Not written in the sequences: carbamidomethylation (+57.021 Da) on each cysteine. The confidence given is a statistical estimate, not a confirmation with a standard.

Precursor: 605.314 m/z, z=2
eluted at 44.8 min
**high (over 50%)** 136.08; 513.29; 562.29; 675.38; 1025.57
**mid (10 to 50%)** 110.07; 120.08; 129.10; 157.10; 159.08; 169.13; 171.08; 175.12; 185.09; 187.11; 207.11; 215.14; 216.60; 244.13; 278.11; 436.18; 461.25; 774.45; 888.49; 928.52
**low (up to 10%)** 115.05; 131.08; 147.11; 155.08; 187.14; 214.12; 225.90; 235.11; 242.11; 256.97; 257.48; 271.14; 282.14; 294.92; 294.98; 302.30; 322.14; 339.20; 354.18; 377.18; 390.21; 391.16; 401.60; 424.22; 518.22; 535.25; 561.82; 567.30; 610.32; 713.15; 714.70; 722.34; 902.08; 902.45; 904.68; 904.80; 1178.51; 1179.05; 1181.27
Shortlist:
#1 SAYNVITATNR, 99%
Chemical formula: C51H84N16O18
Monoisotopic mass: 1208.6149 Da
Cleavages seen: 8 of 10
Observed mass: 1208.613 Da
Order not shown by the fragments: S1-A2, T9-N10
Matched peaks:
- 175.12: y1
- 390.21: y3
- 461.25: y4
- 562.29: y5
- 675.38: y6
- 774.45: y7
- 888.49: y8
- 159.08: b2
- 322.14: b3
- 436.18: b4
- 535.25: b5
- 518.22: b5-NH3
- 131.08: a2
- 377.18: internal-YNV
- 136.08: imm. Y

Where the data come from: Sample source (organism): Phaffia rhodozyma. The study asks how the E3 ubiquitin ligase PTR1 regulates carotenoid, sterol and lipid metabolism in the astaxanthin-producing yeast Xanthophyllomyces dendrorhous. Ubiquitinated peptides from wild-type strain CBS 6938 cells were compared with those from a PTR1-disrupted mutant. Conditions of this sample: strain: CBS 6938; genotype: wild type; material: cells; time: 12 h culture; extract: K-ε-GG ubiquitin remnant peptide enrichment. Peptides were produced with trypsin as the protease. The instrument in this experiment was Q Exactive HF-X; ions were fragmented by HCD.